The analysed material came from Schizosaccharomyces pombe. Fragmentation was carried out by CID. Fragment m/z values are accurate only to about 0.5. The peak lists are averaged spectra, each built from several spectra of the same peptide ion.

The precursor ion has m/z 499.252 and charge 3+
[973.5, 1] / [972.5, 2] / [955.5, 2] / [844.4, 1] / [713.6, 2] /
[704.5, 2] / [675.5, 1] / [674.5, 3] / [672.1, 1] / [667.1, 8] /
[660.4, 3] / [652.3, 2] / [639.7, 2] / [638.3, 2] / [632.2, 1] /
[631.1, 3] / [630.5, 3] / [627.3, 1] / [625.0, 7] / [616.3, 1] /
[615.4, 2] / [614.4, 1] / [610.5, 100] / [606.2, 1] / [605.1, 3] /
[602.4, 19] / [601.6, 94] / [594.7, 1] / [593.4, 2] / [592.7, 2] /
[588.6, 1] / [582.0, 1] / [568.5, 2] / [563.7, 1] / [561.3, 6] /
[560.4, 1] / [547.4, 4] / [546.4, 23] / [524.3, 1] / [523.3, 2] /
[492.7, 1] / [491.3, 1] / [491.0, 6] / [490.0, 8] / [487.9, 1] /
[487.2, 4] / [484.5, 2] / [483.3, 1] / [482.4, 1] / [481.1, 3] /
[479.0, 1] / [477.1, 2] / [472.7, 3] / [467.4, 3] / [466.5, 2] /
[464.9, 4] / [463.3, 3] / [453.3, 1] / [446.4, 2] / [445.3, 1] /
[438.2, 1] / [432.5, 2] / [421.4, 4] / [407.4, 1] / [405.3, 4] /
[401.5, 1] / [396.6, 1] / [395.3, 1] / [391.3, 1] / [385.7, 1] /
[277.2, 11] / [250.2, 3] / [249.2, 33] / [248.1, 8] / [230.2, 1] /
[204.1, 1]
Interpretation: YIQYSHVDLETK
Estimated probability: 0.99
Mods: none
Chemical formula: C68H102N16O22
Explained intensity: 45%
Cleavages seen: 6 of 11
Protein: Nucleoporin pom152 (pom152, O94385)
Residues: 194-205
Species: Schizosaccharomyces pombe
Order taken from the database: Y1-I2, H6-D8, L9-E10, T11-K12
Fragment ions:
ion	m/z
y2	248.1
a2	249.2
b2	277.2
b3	405.3
y7++	421.4
y8++	464.9
y4	490.0
y9++	546.4
y10++	610.5
b10++	625.0